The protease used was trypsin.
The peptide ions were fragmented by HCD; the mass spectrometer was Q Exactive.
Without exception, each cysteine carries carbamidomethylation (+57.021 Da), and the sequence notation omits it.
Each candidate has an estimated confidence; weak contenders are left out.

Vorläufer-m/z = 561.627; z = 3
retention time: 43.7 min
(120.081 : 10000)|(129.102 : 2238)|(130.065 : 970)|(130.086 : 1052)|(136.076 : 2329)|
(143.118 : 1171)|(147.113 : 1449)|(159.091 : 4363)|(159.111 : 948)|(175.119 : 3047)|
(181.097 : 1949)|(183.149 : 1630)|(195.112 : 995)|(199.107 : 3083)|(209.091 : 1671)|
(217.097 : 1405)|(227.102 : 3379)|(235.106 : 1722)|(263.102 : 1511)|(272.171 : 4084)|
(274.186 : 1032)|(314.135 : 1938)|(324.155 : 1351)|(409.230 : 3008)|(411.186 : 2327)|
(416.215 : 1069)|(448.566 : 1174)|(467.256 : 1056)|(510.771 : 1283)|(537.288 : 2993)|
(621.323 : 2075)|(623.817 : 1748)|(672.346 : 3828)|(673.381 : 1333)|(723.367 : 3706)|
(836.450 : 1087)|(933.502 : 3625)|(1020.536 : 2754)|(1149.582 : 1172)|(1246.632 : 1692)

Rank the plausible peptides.
1. EPLPPESPLWQHPR (99%)

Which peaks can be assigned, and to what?
- W immonium, 159.091
- y1, 175.119
- internal PP, 195.112
- a2, 199.107
- b2-H2O, 209.091
- b2, 227.102
- y2, 272.171
- internal PES, 314.135
- internal PPE, 324.155
- y3, 409.230
- internal PPES, 411.186
- y11³⁺, 448.566
- y7²⁺, 467.256
- y8²⁺, 510.771
- y4, 537.288
- internal PLPPES, 621.323
- y10²⁺, 623.817
- y11²⁺, 672.346
- y5, 723.367
- y6, 836.450
- y7, 933.502
- y8, 1020.536
- y9, 1149.582
- y10, 1246.632